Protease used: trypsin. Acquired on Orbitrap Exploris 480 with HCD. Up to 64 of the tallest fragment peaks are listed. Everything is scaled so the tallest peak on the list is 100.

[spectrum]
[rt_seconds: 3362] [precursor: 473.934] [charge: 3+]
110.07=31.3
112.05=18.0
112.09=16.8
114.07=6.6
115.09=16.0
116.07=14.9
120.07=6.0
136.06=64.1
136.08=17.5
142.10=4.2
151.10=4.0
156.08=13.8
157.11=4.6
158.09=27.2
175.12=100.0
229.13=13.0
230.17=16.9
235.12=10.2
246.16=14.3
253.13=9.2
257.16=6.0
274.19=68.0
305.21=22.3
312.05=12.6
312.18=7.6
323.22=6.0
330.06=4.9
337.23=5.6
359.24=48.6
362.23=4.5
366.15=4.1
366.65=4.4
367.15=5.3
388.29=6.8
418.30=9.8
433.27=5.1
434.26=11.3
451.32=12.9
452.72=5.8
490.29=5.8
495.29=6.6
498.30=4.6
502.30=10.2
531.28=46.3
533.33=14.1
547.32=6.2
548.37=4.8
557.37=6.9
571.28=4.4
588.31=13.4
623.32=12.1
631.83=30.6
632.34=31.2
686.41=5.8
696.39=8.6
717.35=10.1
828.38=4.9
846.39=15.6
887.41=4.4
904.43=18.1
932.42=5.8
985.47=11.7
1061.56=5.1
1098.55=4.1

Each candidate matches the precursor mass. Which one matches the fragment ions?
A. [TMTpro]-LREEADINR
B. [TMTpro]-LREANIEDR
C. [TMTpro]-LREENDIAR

The peptide is [TMTpro]-LREENDIAR (C).

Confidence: almost certain, 99%
Peak annotations:
112.09,R-NH3 immonium
157.11,y1-H2O
158.09,y1-NH3
175.12,y1
229.13,y2-NH3
246.16,y2
305.21,tag ion
359.24,y3
418.30,b1
531.28,b6(2+)
557.37,b2-NH3
571.28,y5-NH3
588.31,y5
686.41,b3-NH3
717.35,y6
828.38,y7-H2O
846.39,y7
985.47,y8-NH3
1061.56,b6